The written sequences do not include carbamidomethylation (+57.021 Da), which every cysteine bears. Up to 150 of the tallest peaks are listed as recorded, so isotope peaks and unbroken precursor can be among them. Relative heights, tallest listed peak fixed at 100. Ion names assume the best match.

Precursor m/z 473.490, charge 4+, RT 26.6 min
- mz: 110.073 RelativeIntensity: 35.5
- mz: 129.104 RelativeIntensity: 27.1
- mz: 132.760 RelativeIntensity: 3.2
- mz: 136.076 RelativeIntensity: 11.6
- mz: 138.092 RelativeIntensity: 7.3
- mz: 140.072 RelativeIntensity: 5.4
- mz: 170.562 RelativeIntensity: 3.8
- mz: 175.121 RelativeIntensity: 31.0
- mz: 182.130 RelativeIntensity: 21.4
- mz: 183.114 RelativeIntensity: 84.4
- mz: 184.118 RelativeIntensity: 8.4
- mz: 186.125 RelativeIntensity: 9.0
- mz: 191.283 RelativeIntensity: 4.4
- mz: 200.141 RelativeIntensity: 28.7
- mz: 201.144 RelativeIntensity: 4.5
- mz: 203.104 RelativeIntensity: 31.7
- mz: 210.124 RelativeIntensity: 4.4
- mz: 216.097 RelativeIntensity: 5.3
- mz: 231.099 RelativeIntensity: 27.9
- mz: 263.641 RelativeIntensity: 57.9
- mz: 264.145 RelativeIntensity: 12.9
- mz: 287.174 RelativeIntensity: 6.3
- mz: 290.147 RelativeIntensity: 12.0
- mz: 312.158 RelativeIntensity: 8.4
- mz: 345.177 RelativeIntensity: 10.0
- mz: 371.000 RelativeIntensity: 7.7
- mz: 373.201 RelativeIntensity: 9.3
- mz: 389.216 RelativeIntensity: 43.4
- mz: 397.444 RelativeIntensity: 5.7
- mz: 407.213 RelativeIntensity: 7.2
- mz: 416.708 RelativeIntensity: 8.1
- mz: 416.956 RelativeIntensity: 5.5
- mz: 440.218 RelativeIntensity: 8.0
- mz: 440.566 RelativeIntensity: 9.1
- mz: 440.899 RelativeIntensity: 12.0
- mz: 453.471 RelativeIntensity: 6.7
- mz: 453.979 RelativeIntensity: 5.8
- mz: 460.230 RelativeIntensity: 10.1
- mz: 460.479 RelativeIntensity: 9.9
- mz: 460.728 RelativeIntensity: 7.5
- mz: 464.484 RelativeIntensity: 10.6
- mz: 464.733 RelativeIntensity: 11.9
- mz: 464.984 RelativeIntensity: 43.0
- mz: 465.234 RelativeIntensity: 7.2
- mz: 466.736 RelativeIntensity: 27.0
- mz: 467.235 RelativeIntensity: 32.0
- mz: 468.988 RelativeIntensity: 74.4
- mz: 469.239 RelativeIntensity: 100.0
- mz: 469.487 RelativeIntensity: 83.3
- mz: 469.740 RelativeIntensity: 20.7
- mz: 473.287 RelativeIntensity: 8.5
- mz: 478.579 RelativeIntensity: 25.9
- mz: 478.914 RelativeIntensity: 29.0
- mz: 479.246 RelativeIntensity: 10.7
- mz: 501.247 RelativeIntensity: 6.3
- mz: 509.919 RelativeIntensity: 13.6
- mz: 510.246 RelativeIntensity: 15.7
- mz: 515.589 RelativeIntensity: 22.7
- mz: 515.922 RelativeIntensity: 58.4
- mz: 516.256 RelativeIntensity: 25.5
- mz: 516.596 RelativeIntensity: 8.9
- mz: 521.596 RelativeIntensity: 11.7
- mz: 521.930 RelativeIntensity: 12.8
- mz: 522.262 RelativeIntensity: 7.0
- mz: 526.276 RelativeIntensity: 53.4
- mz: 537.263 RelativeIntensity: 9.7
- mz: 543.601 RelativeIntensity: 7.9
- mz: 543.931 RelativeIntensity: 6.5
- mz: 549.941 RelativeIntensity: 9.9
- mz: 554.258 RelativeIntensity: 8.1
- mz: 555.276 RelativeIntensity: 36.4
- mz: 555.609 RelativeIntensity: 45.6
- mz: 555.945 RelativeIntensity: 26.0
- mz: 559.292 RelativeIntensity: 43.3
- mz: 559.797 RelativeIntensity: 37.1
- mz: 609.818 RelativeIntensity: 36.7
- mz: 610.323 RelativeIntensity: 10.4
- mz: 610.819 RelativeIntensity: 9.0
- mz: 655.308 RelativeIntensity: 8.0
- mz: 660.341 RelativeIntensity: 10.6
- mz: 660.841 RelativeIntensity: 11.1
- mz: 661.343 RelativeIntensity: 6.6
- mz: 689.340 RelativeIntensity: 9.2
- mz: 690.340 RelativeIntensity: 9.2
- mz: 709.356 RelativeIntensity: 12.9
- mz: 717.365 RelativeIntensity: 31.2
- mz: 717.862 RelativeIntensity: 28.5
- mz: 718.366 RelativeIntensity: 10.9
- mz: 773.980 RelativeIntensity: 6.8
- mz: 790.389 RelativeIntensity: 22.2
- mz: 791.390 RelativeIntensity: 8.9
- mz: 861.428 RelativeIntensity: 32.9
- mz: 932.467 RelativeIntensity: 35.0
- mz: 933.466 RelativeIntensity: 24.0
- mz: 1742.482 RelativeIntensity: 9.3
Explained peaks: y1 +R (175.121), y2 +D (290.147), y3 +V (389.216), y4 +H (526.276), y4(2+) (263.641), y5 +Y (689.340), y5(2+) (345.177), y6 +T (790.389), y7 +A (861.428), y8 +A (932.467), y8(2+) (466.736), y10(2+) +GK (559.292), y10(3+) (373.201), y11(2+) +T (609.818), y12(2+) +T (660.341), y12(3+) (440.566), y13(2+) +N (717.365), y13(3+) (478.579), y14(3+) +E (521.596), y15(3+) +T (555.276), y15(4+) (416.708), b2-18 (210.124), b3-17 (312.158), b4-18 (440.218), b5-18 (554.258), b6-18 (655.308), a2 (200.141), precursor-18(4+) (468.988), precursor-17(4+) (469.239), int(GK) (186.125), int(TT) (203.104), int(NT) (216.097), int(TE) (231.099), int(TGK) (287.174), int(TYHV) (501.247), imm H (110.073), imm Y (136.076), a2 M+1 (201.144), y4(2+) M+1 (264.145), y15(4+) M+1 (416.956), y12(3+) M+1 (440.899), y8(2+) M+1 (467.235), precursor-17(4+) M+1 (469.487), precursor-17(4+) M+2 (469.740), y13(3+) M+1 (478.914), y13(3+) M+2 (479.246), y14(3+) M+1 (521.930), y14(3+) M+2 (522.262), y15(3+) M+1 (555.609), y15(3+) M+2 (555.945), y10(2+) M+1 (559.797), y11(2+) M+1 (610.323), y11(2+) M+2 (610.819), y12(2+) M+1 (660.841), y12(2+) M+2 (661.343), y13(2+) M+1 (717.862), y13(2+) M+2 (718.366), y6 M+1 (791.390), y8 M+1 (933.466)
Top candidate: QVTENTTGKAATYHVDR
Chance of being right: 99%
Other contenders: none
Modified residues: none | Elemental formula: C79H127N25O29 | Monoisotopic mass: 1889.9232 Da | Share of listed intensity explained: 72% | Cleavages seen: 14 of 16 | Source protein: Serpin B3 (SERPINB3, P29508) | Position in protein: 61-77 | Residues whose order the peaks leave open: Q1-V2, G8-K9

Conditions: Sample source (organism): Homo sapiens. Fragmented by HCD.